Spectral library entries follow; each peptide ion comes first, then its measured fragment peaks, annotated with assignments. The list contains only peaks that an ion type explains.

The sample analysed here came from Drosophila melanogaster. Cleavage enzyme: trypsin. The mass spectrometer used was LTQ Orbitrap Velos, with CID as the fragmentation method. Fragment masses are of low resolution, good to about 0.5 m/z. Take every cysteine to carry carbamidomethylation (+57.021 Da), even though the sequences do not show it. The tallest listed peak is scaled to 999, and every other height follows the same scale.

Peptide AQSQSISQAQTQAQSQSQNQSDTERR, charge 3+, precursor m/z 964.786
1139.8 : 999 y_20^2, 1347.4 : 400 y_24^2, 1239.9 : 368 y_22^2, 1032.2 : 365 y_18^2
1196.4 : 245 y_21^2, 996.7 : 156 y_17^2, 818.3 : 155 y_14^2, 932.7 : 138 y_16^2
1096.3 : 129 y_19^2, 892.7 : 118 y_24-H2O^3 or y_24-NH3^3, 882.3 : 102 y_15^2, 718.6 : 97 y_12^2
898.8 : 87 y_24^3, 1304.0 : 83 y_23^2, 884.5 : 56 b_9-NH3, 1348.8 : 34 y_11
Reliability: 99%

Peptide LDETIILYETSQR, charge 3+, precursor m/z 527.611
491.3 : 999 y_4, 685.4 : 560 b_6, 620.3 : 520 y_5, 798.5 : 484 b_7
481.1 : 452 b_8^2, 676.8 : 436 y_11^2, 492.3 : 421 y_4 isotope, 572.3 : 344 b_5
448.9 : 324 y_7^2, 783.4 : 308 y_6, 602.4 : 289 y_5-H2O, 390.3 : 283 y_3
392.3 : 232 y_6^2, 473.3 : 194 y_4-H2O
Reliability: 99%

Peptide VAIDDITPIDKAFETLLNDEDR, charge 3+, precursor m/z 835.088
761.4 : 999 y_6, 648.3 : 512 y_5, 863.3 : 453 b_16-H2O^2, 806.6 : 413 b_15-H2O^2
872.3 : 326 b_16^2, 762.4 : 239 y_6 isotope, 874.4 : 166 y_7, 1110.9 : 133 y_19^2
888.7 : 124 y_15^2, 919.6 : 121 b_17-H2O^2, 764.9 : 115 b_14^2, 975.6 : 109 y_8
928.8 : 102 b_17^2, 710.4 : 99 b_7-H2O, 631.3 : 98 y_5-NH3, 728.4 : 94 b_7
649.3 : 91 y_5 isotope, 700.4 : 83 b_13^2 or a_7, 1053.0 : 66 y_18^2, 627.3 : 62 b_6
1158.3 : 61 y_20-H2O^2
Reliability: 99%

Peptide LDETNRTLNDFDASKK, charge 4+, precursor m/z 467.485
585.6 : 999 y_15^3, 547.1 : 602 y_14^3, 541.2 : 409 y_14-H2O^3, 579.6 : 197 y_15-H2O^3
504.3 : 124 y_13^3, 348.4 : 90 y_6^2, 755.7 : 83 y_13^2, 433.4 : 74 y_4
229.2 : 48 b_2, 201.2 : 34 a_2, 704.9 : 34 y_12^2, 924.5 : 30 y_8
362.3 : 21 y_3, 434.4 : 18 y_4 isotope
Reliability: 99%